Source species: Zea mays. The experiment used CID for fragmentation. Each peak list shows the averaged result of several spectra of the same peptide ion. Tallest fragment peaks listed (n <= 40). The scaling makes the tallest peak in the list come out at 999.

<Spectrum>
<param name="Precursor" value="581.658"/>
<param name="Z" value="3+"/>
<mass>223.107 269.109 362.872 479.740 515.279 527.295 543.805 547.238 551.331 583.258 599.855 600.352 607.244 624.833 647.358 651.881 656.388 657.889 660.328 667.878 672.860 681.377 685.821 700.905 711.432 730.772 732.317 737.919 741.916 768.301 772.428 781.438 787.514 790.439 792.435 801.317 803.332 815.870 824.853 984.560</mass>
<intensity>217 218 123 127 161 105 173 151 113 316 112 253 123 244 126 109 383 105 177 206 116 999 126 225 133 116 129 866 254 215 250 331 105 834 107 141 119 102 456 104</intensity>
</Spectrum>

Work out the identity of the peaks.
mz,ion
269.109,y2 +SY
984.560,y8
741.916,y13(2+)
790.439,y14(2+) +P
527.295,y14(3+)
547.238,b5
660.328,b6 +L
624.833,b11(2+)
681.377,b12(2+) +L
737.919,b13(2+) +I
781.438,b14(2+) +S
672.860,b12-NH3(2+)
772.428,b14-H2O(2+)

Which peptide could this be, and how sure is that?
YPTNALVHRPVLISY (99%)